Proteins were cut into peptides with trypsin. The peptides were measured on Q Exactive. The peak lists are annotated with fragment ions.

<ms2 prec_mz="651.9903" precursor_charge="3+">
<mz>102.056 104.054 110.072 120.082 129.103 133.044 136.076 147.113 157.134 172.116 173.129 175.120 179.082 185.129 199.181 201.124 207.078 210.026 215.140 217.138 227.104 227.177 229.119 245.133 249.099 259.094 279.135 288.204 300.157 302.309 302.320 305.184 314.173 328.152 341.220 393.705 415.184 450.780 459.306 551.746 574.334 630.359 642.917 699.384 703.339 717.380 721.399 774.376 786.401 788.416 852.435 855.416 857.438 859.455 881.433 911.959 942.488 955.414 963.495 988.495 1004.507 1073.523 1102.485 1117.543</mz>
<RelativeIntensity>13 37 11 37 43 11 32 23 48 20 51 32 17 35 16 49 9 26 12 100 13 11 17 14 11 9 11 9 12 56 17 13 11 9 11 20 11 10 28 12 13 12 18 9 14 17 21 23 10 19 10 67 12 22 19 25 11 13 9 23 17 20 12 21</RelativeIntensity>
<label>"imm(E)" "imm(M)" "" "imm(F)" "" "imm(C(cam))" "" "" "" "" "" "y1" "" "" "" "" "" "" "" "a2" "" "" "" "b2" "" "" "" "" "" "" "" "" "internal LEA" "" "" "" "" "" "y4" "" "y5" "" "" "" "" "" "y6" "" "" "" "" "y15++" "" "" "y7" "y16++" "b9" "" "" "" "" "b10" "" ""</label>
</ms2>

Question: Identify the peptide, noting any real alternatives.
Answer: MLGNGRLEAMC(+57.02)FDGVKR (prob. 99%)